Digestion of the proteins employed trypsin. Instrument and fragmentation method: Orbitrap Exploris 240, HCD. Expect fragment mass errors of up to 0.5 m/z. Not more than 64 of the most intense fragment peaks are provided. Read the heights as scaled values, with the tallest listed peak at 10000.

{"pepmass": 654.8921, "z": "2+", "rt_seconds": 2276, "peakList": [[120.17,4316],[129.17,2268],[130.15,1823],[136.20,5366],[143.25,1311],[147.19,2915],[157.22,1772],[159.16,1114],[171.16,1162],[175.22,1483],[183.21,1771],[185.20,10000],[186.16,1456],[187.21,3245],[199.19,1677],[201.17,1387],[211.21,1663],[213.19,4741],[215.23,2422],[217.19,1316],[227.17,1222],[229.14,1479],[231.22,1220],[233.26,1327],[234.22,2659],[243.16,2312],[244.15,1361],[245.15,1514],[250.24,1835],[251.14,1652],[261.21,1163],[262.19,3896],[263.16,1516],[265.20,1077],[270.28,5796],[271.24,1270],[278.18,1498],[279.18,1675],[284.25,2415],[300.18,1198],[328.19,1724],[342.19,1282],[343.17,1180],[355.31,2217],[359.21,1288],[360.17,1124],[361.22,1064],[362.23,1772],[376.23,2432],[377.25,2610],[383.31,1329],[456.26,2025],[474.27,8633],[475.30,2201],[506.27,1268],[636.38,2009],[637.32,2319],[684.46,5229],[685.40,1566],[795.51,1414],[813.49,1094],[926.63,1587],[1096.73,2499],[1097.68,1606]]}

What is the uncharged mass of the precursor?
The expression (m/z − 1.00728) × 2 evaluates to 1307.770 Da.

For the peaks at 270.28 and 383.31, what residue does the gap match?
The distance between the peaks is 113.03, which fits the residue mass of leucine or isoleucine (L/I), 113.08.

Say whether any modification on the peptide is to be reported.
None to report.

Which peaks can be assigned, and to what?
ion	m/z
y1 +K	147.19
y3 +TE	377.25
y4 +P	474.27
y6 +PL	684.46
y7 +E	813.49
y8 +L	926.63
y10 +GI	1096.73
b2 +VI	213.19
b3 +G	270.28
b4 +I	383.31
y1-H2O	129.17
y3-H2O	359.21
y4-H2O	456.26
y7-H2O	795.51
a2	185.20
a4	355.31
y4 13C	475.30
y6 13C	685.40
y10 13C	1097.68

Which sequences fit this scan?
1) VIGILEPLPTEK: almost certain